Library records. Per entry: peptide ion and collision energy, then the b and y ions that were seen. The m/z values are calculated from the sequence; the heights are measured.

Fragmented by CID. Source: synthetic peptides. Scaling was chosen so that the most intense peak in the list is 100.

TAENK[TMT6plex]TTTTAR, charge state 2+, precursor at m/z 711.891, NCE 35
[246.156,5] = y2
[347.204,8] = y3
[387.221,1] = b5^2
[448.251,8] = y4
[488.269,3] = b7^2
[504.306,8] = y7^2
[549.299,13] = y5
[561.327,100] = y8^2
[589.317,7] = b9^2
[624.835,8] = b10^2
[625.849,32] = y9^2
[650.347,20] = y6
[661.367,27] = y10^2
[773.435,13] = b5
[874.483,19] = b6
[975.531,16] = b7
[1007.605,2] = y7
[1076.578,13] = b8
[1121.648,2] = y8
[1177.626,8] = b9
[1248.663,34] = b10
[1250.690,8] = y9

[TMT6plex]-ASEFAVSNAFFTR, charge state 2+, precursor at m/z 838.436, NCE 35
[276.167,2] = y2
[301.207,15] = b1
[388.239,16] = b2
[423.235,4] = y3
[471.246,2] = y8^2
[517.282,51] = b3
[570.303,7] = y4
[641.341,9] = y5
[664.350,43] = b4
[735.387,100] = b5
[755.383,12] = y6
[842.416,19] = y7
[921.488,13] = b7
[941.484,32] = y8
[1012.521,40] = y9
[1035.531,14] = b8
[1106.568,28] = b9
[1159.589,55] = y10
[1253.636,19] = b10
[1288.632,15] = y11
[1375.664,42] = y12
[1400.705,8] = b11
[1501.752,11] = b12

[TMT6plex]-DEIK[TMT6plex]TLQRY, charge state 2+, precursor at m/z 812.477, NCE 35
[338.182,3] = y2
[345.197,18] = b1
[466.241,3] = y3
[472.794,4] = b4^2
[474.240,16] = b2
[519.319,2] = y6^2
[523.318,3] = b5^2
[575.861,19] = y7^2
[579.325,10] = y4
[587.324,4] = b3
[640.382,100] = y8^2
[643.890,15] = b7^2
[680.373,11] = y5
[721.940,80] = b8^2
[944.582,9] = b4
[1037.630,11] = y6
[1045.629,3] = b5
[1150.715,15] = y7
[1158.714,5] = b6
[1279.757,15] = y8
[1286.772,7] = b7

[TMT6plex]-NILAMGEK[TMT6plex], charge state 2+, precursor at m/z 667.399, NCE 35
[344.213,68] = b1
[376.276,46] = y1
[457.297,78] = b2
[505.318,11] = y2
[562.340,71] = y3
[570.381,79] = b3
[641.418,71] = b4
[693.380,66] = y4
[764.417,100] = y5
[772.459,36] = b5
[829.480,11] = b6
[877.501,96] = y6
[958.523,30] = b7
[990.586,31] = y7

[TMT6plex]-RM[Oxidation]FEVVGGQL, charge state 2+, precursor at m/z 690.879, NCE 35
[504.281,20] = b6^2
[533.307,10] = b2
[561.302,30] = b8^2
[625.332,100] = b9^2
[1007.555,10] = b6

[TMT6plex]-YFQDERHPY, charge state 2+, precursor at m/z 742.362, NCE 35
[279.134,9] = y2
[286.651,2] = y4^2
[393.234,7] = b1
[416.193,5] = y3
[534.769,18] = b6^2
[540.302,5] = b2
[572.294,13] = y4
[603.299,20] = b7^2
[651.825,11] = b8^2
[668.361,5] = b3
[701.337,86] = y5
[783.387,100] = b4
[816.363,3] = y6
[912.430,12] = b5
[944.422,3] = y7
[1068.531,17] = b6
[1091.490,11] = y8
[1205.590,10] = b7

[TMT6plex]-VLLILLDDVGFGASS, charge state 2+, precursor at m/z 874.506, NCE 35
[321.140,3] = y4
[329.239,3] = b1
[442.323,5] = b2
[468.209,8] = y5
[525.230,35] = y6
[555.407,16] = b3
[624.299,5] = y7
[668.491,49] = b4
[739.326,22] = y8
[781.575,43] = b5
[854.353,24] = y9
[894.659,51] = b6
[967.437,14] = y10
[1009.686,19] = b7
[1080.521,24] = y11
[1124.713,24] = b8
[1193.605,8] = y12
[1223.781,100] = b9
[1280.803,35] = b10
[1306.689,3] = y13
[1419.773,3] = y14
[1427.871,35] = b11
[1484.893,5] = b12

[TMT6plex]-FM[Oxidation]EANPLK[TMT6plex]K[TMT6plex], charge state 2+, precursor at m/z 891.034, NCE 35
[376.276,38] = y1
[377.239,26] = b1
[472.339,12] = y4^2
[524.274,6] = b2
[529.360,3] = y5^2
[564.879,26] = y6^2
[629.400,4] = y7^2
[653.317,26] = b3
[703.399,61] = b8^2
[724.354,17] = b4
[733.534,25] = y2
[838.397,64] = b5
[846.618,8] = y3
[935.449,2] = b6
[943.670,100] = y4
[1048.533,10] = b7
[1057.713,34] = y5
[1128.750,46] = y6
[1257.793,13] = y7
[1404.828,10] = y8
[1405.791,37] = b8

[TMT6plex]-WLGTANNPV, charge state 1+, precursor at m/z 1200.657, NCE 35
[416.250,6] = b1
[529.334,11] = b2
[586.355,6] = b3
[687.403,11] = b4
[758.440,14] = b5
[785.415,5] = y8
[872.483,25] = b6
[986.526,100] = b7
[1083.578,8] = b8

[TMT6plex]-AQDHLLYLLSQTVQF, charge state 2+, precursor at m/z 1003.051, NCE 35
[535.795,70] = b7^2
[544.293,21] = b3
[592.337,64] = b8^2
[622.320,3] = y5
[648.879,36] = b9^2
[681.352,15] = b4
[692.395,27] = b10^2
[709.352,6] = y6
[756.425,48] = b11^2
[788.922,21] = y13^2
[794.436,27] = b5
[806.948,58] = b12^2
[822.436,3] = y7
[856.483,18] = b13^2
[907.520,52] = b6
[920.512,100] = b14^2
[935.520,6] = y8
[1070.583,48] = b7
[1098.583,6] = y9
[1183.667,61] = b8
[1296.751,70] = b9
[1383.783,9] = b10
[1511.842,6] = b11
[1612.890,3] = b12
[1711.958,3] = b13

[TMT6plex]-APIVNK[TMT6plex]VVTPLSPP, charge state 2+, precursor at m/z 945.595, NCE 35
[301.207,2] = b1
[510.292,2] = y5
[590.895,4] = b7^2
[610.413,1] = b4
[640.429,8] = b8^2
[690.427,2] = y11^2
[690.953,18] = b9^2
[724.456,2] = b5
[739.479,3] = b10^2
[746.969,3] = y12^2
[795.495,16] = y13^2
[796.021,9] = b11^2
[809.477,1] = y8
[839.537,100] = b12^2
[888.063,24] = b13^2
[1081.713,2] = b6
[1180.782,3] = b7
[1279.850,5] = b8
[1280.778,3] = y10
[1379.846,1] = y11
[1380.898,9] = b9
[1589.983,2] = y13
[1591.035,2] = b11
[1678.067,6] = b12